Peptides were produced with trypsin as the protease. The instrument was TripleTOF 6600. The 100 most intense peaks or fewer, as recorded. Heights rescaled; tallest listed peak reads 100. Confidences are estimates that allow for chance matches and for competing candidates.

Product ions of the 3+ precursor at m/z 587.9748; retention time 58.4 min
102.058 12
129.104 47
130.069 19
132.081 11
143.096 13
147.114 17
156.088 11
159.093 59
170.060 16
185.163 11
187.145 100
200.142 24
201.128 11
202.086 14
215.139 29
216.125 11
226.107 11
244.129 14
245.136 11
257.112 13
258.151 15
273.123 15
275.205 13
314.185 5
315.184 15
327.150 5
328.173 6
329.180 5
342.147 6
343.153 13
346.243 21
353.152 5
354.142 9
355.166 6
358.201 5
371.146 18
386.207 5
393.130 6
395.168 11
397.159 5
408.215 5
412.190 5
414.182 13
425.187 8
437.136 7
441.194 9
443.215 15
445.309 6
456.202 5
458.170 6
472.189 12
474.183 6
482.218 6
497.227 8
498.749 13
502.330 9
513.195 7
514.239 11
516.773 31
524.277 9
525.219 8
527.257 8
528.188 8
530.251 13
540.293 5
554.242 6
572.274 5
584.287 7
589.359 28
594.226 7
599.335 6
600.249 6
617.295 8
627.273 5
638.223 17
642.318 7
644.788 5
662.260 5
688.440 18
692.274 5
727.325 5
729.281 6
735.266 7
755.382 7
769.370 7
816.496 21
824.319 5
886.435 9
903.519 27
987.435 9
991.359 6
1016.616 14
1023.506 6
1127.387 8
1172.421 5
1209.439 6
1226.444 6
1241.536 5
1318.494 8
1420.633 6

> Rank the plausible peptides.
WSNAASELSGAVSGVAKK [near certain, 99%]

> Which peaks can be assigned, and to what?
147.114 [y1], 159.093 [imm. W], 275.205 [y2], 346.243 [y3], 441.194 [b4-H2O], 445.309 [y4], 502.330 [y5], 600.249 [b6-NH3], 688.440 [y7], 729.281 [b7-NH3], 816.496 [y9], 903.519 [y10], 1016.616 [y11]

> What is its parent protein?
Uncharacterized protein (Cgl0377, Q8NTD0), residues 13 to 30.

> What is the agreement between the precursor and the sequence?
Computed m/z 587.9758, giving -1.8 ppm error.

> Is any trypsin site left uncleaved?
Cleavage was missed after K17, for a total of 1.

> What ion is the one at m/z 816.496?
m/z 816.496 is labelled y9, which refers to the last 9 residues (GAVSGVAKK), charge 1+.